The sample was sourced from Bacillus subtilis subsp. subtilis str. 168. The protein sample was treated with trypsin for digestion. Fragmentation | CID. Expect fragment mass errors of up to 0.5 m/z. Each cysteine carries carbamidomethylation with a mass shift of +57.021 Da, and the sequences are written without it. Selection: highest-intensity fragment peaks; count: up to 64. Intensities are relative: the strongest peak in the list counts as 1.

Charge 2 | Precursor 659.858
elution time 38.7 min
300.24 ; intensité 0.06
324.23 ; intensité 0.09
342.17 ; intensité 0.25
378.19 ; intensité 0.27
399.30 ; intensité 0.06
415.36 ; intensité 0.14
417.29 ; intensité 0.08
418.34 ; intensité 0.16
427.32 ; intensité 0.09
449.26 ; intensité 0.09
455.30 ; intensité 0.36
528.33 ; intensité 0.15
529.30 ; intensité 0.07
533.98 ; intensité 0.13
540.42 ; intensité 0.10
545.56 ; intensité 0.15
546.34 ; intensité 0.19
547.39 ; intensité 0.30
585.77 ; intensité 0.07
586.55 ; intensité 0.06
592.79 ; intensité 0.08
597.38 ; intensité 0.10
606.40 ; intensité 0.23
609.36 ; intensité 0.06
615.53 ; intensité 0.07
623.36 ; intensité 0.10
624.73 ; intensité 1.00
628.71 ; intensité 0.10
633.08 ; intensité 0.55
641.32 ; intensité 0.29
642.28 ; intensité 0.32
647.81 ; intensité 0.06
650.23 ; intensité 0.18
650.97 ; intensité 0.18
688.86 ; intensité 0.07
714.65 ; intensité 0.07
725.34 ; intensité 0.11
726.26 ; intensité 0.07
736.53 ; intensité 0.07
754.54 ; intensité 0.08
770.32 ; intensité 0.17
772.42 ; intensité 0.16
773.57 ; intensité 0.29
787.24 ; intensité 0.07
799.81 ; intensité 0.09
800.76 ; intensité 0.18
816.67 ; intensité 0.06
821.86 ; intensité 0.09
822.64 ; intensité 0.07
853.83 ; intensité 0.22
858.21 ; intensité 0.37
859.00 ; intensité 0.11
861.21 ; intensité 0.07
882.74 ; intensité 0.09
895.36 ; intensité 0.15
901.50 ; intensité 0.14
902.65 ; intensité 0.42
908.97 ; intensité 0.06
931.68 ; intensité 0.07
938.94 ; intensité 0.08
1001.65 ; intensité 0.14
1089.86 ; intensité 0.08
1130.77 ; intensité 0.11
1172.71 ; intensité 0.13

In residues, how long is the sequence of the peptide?
Peptide length = 12 residues.

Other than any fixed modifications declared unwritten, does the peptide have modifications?
None.

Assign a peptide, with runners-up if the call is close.
1. STEVEILETGIK | 0.99

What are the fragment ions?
[(399.30, "b4-18"), (417.29, "b4"), (418.34, "y4"), (528.33, "b5-18"), (546.34, "b5"), (547.39, "y5"), (641.32, "b6-18"), (650.97, "p-18^2"), (754.54, "b7-18"), (772.42, "b7"), (773.57, "y7"), (901.50, "b8"), (902.65, "y8"), (1001.65, "y9"), (1130.77, "y10"), (1172.71, "b11")]

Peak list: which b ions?
b4, b5, b7, b8 and b11.

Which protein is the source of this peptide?
ATP synthase subunit beta (atpD, P37809), residues 129 to 140.